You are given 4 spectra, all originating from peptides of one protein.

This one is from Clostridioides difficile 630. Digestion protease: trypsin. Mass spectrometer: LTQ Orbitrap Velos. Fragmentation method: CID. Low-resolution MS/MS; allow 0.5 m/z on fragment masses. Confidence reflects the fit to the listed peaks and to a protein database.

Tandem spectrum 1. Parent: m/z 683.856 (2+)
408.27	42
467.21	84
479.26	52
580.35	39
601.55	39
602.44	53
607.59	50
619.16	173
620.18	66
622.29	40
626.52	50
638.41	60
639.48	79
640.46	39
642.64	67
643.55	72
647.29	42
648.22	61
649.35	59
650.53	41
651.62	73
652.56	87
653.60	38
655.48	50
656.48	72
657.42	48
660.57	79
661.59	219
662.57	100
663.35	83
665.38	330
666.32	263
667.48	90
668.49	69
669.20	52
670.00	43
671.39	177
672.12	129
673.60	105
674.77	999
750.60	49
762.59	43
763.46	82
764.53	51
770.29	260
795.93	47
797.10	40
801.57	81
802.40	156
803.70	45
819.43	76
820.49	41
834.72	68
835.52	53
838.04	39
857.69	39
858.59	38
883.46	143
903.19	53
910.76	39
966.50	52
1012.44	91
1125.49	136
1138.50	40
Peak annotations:
- y(4), 479.26
- y(7), 770.29
- y(8), 883.46
- y(9), 1012.44
- y(10), 1125.49
- b(4)-NH3, 467.21
- b(5)-NH3, 580.35
- p-H2O^2+, 674.77
ID: QILELSGM(+15.99)FANK
Confidence in the match: 0.99

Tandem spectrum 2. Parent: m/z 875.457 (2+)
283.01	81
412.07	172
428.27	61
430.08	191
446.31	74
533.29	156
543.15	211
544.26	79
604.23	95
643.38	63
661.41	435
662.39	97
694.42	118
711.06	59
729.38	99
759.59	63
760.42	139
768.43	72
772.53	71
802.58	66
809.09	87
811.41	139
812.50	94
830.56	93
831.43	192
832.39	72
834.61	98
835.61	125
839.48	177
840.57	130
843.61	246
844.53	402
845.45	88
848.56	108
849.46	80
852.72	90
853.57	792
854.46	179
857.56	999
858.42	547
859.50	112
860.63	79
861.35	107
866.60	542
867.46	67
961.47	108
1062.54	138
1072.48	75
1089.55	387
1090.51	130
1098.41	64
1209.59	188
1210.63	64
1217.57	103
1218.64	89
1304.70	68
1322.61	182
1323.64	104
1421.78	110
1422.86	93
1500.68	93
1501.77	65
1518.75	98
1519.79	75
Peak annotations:
- y(4), 446.31
- y(5), 533.29
- y(6), 604.23
- y(7), 661.41
- y(8), 760.42
- y(10), 961.47
- y(11), 1062.54
- y(12), 1209.59
- y(13), 1322.61
- y(14), 1421.78
- b(10), 1089.55
- b(12), 1217.57
- b(15), 1518.75
- y(7)-H2O, 643.38
- b(7)-NH3, 772.53
- b(10)-NH3, 1072.48
- b(15)-H2O, 1500.68
- p-H2O^2+, 866.60
- y(7) iso1, 662.39
- b(10) iso1, 1090.51
- y(12) iso1, 1210.63
- b(12) iso1, 1218.64
- y(13) iso1, 1323.64
- y(14) iso1, 1422.86
- b(15) iso1, 1519.79
ID: NTIVIM(+15.99)TSNVGASTIGR
Confidence in the match: 0.90

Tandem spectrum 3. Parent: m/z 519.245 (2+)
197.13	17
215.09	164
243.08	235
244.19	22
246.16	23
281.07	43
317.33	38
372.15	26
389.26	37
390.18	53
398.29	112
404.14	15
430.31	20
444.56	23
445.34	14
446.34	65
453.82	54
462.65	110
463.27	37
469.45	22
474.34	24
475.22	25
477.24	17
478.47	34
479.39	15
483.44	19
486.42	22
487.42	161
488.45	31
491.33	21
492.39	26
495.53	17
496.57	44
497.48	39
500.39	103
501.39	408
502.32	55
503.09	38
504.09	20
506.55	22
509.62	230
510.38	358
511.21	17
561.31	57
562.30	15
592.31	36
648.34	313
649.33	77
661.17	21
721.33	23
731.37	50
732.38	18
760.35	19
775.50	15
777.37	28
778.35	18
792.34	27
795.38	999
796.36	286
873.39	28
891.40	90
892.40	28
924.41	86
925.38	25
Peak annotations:
- y(2), 246.16
- y(3), 317.33
- y(4), 446.34
- y(5), 561.31
- y(6), 648.34
- y(7), 795.38
- y(7)^2+, 398.29
- y(8), 924.41
- y(8)^2+, 462.65
- b(2), 243.08
- b(3), 390.18
- b(4), 477.24
- b(5), 592.31
- b(6), 721.33
- b(7), 792.34
- b(8), 891.40
- y(7)-H2O, 777.37
- b(3)-H2O, 372.15
- b(8)-H2O, 873.39
- a(2), 215.09
- p-H2O^2+, 510.38
- y(5) iso1, 562.30
- y(6) iso1, 649.33
- y(7) iso1, 796.36
- b(8) iso1, 892.40
- y(8) iso1, 925.38
ID: LEM(+15.99)SDEAVK
Confidence in the match: 0.99

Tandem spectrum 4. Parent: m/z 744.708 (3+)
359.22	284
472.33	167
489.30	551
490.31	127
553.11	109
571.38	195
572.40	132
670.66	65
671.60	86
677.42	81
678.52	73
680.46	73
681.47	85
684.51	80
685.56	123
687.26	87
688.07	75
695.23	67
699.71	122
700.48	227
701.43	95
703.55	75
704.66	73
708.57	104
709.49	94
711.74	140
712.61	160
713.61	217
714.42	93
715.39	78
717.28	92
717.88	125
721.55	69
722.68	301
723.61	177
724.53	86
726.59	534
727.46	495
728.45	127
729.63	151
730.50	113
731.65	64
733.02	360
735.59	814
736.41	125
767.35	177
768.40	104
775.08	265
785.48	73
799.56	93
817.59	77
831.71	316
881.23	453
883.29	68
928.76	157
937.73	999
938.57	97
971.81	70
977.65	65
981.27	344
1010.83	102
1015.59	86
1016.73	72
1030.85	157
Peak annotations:
- y(3), 359.22
- y(4), 472.33
- y(5), 571.38
- y(6), 684.51
- y(7), 799.56
- y(9), 1015.59
- y(13)^2+, 722.68
- y(18)^2+, 1010.83
- b(10)^2+, 553.11
- b(13)^2+, 717.28
- b(14)^2+, 775.08
- b(15)^2+, 831.71
- b(16)^2+, 881.23
- b(17)^2+, 937.73
- b(18)^2+, 981.27
- b(13)-H2O^2+, 708.57
- b(17)-H2O^2+ or y(8), 928.76
ID: IVDM(+15.99)EGKGEEISEDIVLSPR
Confidence in the match: 0.99

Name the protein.
Class III stress response-related ATPase, AAA+ superfamily (clpC, Q18CA9).

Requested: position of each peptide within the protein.
IVDMEGKGEEISEDIVLSPR (64-83), QILELSGMFANK (86-97), NTIVIMTSNVGASTIGR (656-672), LEMSDEAVK (750-758).

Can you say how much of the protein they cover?
58/815 residues (7%).